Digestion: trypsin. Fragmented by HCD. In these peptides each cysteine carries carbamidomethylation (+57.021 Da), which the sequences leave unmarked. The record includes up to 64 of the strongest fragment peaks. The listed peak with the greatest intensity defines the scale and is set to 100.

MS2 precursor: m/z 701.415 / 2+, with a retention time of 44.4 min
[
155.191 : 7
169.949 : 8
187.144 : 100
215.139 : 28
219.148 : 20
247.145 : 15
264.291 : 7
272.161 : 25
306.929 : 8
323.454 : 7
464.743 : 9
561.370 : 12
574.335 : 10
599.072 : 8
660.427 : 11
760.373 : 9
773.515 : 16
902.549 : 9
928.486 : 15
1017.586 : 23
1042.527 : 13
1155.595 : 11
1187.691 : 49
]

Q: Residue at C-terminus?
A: K (lysine).

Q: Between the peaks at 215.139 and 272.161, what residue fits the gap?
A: gap=57.022; residue=glycine (G); residue mass=57.021

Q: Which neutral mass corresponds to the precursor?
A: 1400.815 Da; that is (m/z − 1.00728) times 2.

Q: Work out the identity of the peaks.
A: 660.427 is y6, 773.515 is y7, 902.549 is y8, 1017.586 is y9, 1187.691 is y11, 215.139 is b2, 272.161 is b3, 187.144 is a2

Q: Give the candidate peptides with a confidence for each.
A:
  TLGLDELVSLTLK [99%]

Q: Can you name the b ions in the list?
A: b2 and b3.

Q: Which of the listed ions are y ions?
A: y6, y7, y8, y9 and y11.